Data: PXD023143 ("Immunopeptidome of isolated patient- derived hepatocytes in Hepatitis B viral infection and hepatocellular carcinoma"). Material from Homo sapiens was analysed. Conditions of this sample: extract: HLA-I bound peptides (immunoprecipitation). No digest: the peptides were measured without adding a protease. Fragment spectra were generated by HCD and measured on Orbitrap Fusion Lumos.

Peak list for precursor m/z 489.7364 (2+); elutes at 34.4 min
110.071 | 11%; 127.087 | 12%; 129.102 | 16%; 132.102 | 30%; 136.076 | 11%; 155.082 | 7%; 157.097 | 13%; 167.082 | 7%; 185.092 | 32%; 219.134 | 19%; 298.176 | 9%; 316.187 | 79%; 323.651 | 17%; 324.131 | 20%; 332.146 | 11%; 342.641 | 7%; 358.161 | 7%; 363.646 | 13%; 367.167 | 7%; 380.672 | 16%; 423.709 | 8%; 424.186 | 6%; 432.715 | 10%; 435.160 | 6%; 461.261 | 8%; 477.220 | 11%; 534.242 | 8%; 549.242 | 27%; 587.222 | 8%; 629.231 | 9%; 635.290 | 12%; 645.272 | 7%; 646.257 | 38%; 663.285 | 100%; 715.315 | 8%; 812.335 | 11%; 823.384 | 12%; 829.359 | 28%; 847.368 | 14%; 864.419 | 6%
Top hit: NPQHGEPSL
Certainty: confident, 99%
Chemical formula: C41H63N13O15
Theoretical neutral mass: 977.4567 Da
Precursor error: +1.6 ppm
Intensity explained: 77%
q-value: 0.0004
Source protein: Hepatocyte growth factor-like protein (MST1, P26927)
Protein positions: 544-552
Organism: Homo sapiens
Neutral mass: 977.458 Da
Stretches of unproven order: P2-H4
Fragment ions: y1 = 132.102, y2 = 219.134, y3 = 316.187, y8 = 864.419, y8^2 = 432.715, b4 = 477.220, b5 = 534.242, b6 = 663.285, b6^2 = 332.146, b7^2 = 380.672, b8 = 847.368, b8^2 = 424.186, y3-18 = 298.176, y8-18^2 = 423.709, b6-18 = 645.272, b6-17 = 646.257, b8-18 = 829.359, a6 = 635.290, internal PS-28 = 157.097, internal PS-18 = 167.082, internal PS = 185.092, internal HGE = 324.131, internal PQHGE = 549.242, H immonium = 110.071